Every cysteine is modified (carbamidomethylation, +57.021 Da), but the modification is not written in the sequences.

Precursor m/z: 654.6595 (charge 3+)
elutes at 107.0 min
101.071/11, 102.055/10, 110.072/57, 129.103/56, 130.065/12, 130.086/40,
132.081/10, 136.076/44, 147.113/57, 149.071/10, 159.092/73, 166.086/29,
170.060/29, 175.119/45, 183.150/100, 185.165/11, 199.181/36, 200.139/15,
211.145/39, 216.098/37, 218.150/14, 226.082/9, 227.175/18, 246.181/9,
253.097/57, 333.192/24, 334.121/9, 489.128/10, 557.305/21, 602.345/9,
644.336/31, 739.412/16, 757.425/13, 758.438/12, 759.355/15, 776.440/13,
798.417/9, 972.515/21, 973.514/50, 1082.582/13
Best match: PIVGDNGSGMHVHQSIWK [toss-up, 60%]
Precursor neutral mass: 1960.957 Da
Identified fragments: Imm-Q at 101.071, Imm-H at 110.072, y1-18 at 129.103, y1-17 at 130.086, y1 at 147.113, Imm-W at 159.092, a2 at 183.150, b2 at 211.145, y2 at 333.192, y5-17 at 644.336, y6 at 798.417

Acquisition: Organism: Bordetella bronchiseptica. The proteins were cleaved with trypsin. The data come from Q Exactive.